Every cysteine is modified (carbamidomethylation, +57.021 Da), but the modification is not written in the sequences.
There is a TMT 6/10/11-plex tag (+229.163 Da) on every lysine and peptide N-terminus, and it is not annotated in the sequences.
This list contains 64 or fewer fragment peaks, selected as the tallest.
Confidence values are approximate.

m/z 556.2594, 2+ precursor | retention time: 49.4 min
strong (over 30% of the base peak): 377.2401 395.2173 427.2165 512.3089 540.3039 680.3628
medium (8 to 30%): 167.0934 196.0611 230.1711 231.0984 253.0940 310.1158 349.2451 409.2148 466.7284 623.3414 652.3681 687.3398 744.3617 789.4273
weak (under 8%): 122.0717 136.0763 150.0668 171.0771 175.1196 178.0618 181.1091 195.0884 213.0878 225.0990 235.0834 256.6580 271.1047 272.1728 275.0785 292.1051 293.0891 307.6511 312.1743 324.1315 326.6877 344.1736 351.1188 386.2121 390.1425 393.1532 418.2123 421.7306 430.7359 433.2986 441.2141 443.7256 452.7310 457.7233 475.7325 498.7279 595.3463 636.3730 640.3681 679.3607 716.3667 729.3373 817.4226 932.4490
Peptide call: FYM(+15.99)GHDP
Probability correct: 99%
Mods: oxidation on M3
Formula: C48[13C]4H71N10[15N]O14S
Precursor mass error: +3.2 ppm
Share of listed intensity explained: 55%
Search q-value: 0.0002
Protein match: NADH dehydrogenase [ubiquinone] 1 alpha subcomplex subunit 6 (Ndufa6, Q9CQZ5)
Taxon: Mus musculus
Precursor neutral mass: 1110.504 Da
Order taken from the database: none
Peaks accounted for: 136.0763 is immonium Y, 213.0878 is y2-H2O, 230.1711 is intact tag, 231.0984 is y2, 310.1158 is internal GHD, 349.2451 is a1, 377.2401 is b1, 441.2141 is b5++, 498.7279 is b6++, 512.3089 is a2, 540.3039 is b2, 623.3414 is b3-CH4SO, 680.3628 is b4-CH4SO, 687.3398 is b3, 716.3667 is a4, 744.3617 is b4, 817.4226 is b5-CH4SO, 932.4490 is b6-CH4SO

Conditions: Taxonomy: Mus musculus. Sample conditions: material: spinal cord, Triton X-100 insoluble fraction; extract: 0.5% Triton X-100 insoluble fraction. The peptides result from digestion with trypsin. Measured on Orbitrap Fusion Lumos.